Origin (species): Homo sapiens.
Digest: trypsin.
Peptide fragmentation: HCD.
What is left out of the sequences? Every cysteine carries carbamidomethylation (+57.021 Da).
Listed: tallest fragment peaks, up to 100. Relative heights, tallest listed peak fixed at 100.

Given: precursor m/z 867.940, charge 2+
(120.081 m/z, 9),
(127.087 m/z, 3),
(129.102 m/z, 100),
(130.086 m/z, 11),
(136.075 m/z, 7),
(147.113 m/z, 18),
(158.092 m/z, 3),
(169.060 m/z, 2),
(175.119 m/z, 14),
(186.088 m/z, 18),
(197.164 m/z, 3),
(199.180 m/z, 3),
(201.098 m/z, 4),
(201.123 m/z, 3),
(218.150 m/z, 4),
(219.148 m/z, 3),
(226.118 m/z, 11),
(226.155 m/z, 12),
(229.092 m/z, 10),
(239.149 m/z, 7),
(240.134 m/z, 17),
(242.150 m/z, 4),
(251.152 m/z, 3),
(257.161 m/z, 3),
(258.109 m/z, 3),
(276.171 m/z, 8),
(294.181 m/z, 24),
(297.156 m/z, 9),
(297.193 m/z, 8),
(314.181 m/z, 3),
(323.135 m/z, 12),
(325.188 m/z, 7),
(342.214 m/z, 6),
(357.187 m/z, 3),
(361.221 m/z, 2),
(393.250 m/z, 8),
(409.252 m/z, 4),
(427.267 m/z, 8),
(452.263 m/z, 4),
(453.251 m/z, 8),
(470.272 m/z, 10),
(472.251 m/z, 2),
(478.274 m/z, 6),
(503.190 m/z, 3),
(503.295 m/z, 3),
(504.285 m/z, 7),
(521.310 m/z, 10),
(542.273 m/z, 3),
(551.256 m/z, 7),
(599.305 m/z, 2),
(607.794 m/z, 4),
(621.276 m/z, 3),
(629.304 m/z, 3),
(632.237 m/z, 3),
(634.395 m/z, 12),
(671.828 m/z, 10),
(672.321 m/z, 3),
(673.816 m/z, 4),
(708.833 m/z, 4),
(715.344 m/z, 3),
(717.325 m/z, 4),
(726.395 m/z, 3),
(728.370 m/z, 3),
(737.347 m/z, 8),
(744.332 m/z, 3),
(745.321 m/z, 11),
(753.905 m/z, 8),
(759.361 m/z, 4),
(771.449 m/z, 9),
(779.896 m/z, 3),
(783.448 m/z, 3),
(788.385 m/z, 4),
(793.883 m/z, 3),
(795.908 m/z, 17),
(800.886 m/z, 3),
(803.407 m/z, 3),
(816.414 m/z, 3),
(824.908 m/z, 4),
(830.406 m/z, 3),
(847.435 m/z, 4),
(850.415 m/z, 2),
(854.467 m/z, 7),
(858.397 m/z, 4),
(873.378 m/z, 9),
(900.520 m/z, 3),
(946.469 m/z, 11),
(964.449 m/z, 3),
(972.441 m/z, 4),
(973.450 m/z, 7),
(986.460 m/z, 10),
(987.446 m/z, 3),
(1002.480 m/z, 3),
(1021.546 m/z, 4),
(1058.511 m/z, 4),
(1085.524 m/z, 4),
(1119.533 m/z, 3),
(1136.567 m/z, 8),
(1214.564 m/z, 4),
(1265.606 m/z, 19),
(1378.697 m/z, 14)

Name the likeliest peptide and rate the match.
[+43.0058]-GQKLEDSYHLQVFK 90%

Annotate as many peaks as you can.
immonium F: 120.08
y1-18: 129.10
y1-17: 130.09
immonium Y: 136.08
y1: 147.11
a2: 201.10
b2: 229.09
y2-18: 276.17
y2: 294.18
b3: 357.19
y3: 393.25
b4-18: 452.26
b4-17: 453.25
b4: 470.27
int HLQV: 478.27
int DSYH: 503.19
y4-18: 503.30
y4-17: 504.29
y4: 521.31
int YHLQ: 542.27
b9^2: 551.26
b5: 599.31
b10^2: 607.79
y5: 634.40
b11^2: 671.83
y12^2: 753.91
y6: 771.45
b8: 964.45
y8: 1021.55
y9-17: 1119.53
y9: 1136.57
b10: 1214.56
y10: 1265.61
y11: 1378.70

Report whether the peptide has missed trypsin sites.
1 skipped, after K3.

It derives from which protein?
Spectrin alpha chain, erythrocytic 1 (SPTA1, P02549), residues 46 to 59.

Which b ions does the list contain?
b2, b3, b4, b5, b8, b9, b10 and b11.